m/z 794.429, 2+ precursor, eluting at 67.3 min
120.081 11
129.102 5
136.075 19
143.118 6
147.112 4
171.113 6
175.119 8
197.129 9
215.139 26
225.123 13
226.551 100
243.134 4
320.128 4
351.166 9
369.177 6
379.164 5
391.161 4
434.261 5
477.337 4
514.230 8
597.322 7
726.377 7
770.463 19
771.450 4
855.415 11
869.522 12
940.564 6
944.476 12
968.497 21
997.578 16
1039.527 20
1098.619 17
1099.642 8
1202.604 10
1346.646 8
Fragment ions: 120.081 = imm. F; 143.118 = a2; 171.113 = b2; 175.119 = y1; 770.463 = y7; 869.522 = y8; 940.564 = y9; 997.578 = y10; 1098.619 = y11
Peptide matches:
1. AVDGFTGAVGNTPLIR (confidence 0.90)
Order not shown by the fragments: A1-V2, D3-F5, G10-I15
Another precursor seems to contribute: ELGSYALEEYTSVK [z=2] - 147.112 = y1; 243.134 = b2; 434.261 = y4; 597.322 = y5; 855.415 = y7; 968.497 = y8; 1039.527 = y9; 1202.604 = y10; 1346.646 = y12

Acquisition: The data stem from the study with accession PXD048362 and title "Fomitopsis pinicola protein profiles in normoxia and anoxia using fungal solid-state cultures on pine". The sample was sourced from Fomitopsis pinicola. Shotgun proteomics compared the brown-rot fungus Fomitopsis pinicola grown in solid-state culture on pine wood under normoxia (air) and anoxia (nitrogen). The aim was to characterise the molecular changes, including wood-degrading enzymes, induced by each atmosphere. Digestion protease: trypsin. Mass spectrometer used: Orbitrap Exploris 480.